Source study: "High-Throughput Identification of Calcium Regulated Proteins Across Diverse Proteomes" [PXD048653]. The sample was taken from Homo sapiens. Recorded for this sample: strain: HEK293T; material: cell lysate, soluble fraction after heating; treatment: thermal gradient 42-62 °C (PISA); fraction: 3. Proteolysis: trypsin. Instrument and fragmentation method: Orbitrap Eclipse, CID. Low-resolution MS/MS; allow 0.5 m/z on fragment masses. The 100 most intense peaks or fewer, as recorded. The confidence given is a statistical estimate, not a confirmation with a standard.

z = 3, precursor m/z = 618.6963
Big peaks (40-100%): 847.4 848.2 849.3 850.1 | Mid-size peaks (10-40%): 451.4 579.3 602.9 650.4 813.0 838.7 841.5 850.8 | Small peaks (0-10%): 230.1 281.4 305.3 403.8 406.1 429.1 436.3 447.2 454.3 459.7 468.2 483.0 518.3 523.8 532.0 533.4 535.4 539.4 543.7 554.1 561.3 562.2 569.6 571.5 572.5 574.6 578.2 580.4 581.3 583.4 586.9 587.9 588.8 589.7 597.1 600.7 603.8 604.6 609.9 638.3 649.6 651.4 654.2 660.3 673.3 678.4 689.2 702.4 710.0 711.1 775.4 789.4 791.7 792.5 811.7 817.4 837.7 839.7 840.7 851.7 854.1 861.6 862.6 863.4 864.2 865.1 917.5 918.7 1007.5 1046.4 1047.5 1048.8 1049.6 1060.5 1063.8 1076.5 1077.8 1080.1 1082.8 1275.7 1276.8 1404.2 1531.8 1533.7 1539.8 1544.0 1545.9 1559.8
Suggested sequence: [TMTpro]-MVDREQLVQK[TMTpro] [99%]
Formula: C68[13C]14H142N18[15N]4O23S; Calculated monoisotopic mass: 1853.0690 Da; Share of listed intensity explained: 17%; Bonds covered: 7 of 9; Source protein: 14-3-3 protein gamma (YWHAG, P61981); Protein positions: 1-10
Peak annotations: 602.9 = y7++ | 579.3 = y2 | 650.4 = b3 | 451.4 = y1 | 678.4 = y3 | 436.3 = b1 | 588.8 = b7++ | 580.4 = y2 isotope | 535.4 = b2 | 710.0 = y9++ | 638.3 = b8++ | 702.4 = b9++ | 1275.7 = b8 | 403.8 = b4++ | 1276.8 = b8 isotope | 789.4 = b4-NH3